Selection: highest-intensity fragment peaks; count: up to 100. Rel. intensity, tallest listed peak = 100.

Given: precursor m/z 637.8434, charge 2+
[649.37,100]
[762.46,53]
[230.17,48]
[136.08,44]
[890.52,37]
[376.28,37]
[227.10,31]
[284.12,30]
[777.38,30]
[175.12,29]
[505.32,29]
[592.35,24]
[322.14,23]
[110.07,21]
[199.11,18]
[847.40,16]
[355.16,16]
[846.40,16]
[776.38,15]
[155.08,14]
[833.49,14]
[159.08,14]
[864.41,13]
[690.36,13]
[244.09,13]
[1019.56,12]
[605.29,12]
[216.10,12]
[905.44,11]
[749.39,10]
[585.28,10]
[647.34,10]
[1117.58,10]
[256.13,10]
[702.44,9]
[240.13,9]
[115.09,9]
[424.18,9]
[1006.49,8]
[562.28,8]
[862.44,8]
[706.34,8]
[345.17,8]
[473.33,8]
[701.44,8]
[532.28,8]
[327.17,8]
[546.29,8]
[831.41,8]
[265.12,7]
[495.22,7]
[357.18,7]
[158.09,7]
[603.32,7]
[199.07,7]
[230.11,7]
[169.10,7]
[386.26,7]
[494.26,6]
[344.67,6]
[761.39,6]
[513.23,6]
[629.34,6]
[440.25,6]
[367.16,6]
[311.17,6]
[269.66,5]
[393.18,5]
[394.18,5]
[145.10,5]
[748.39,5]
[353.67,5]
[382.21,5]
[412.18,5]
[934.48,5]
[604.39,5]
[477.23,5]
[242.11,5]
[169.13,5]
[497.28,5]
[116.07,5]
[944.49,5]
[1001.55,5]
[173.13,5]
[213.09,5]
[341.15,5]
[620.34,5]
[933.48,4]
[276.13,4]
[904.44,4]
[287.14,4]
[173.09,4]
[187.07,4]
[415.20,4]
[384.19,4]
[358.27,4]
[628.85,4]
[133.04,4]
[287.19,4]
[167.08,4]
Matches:
1. TGPEGALGSEK[+229.1629]: confident, 99%
Precursor mass error: +0.4 ppm; Explained intensity: 39%; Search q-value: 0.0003; From protein: Nck-associated protein 5-like (NCKAP5L, Q9HCH0); Protein positions: 673-683; Species: Homo sapiens; Neutral mass: 1273.672 Da; Residues whose order the peaks leave open: T1-G2
Assigned peaks: b2 (159.08), cleaved tag (230.17), b3 (256.13), int(GPE) (284.12), int(GPEG) (341.15), int(PEGA) (355.16), y1-H2O (358.27), b4-H2O (367.16), y1 (376.28), b5-H2O (424.18), b6-H2O (495.22), y2 (505.32), b6 (513.23), y3 (592.35), y4 (649.37), y5 (762.46), y6 (833.49), y7 (890.52), y8-H2O (1001.55), y8 (1019.56)

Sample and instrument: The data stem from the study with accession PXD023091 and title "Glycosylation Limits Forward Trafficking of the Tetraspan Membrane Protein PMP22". The analysed material came from Homo sapiens. Sample conditions: strain: HEK293; material: cell lysate; treatment: anti-myc co-immunoprecipitation (PMP22 bait); extract: anti-myc immunoprecipitate; method: TMT 6-plex, MudPIT LC-MS/MS. Enzyme used for proteolysis: trypsin. For these spectra the fragmentation method was HCD.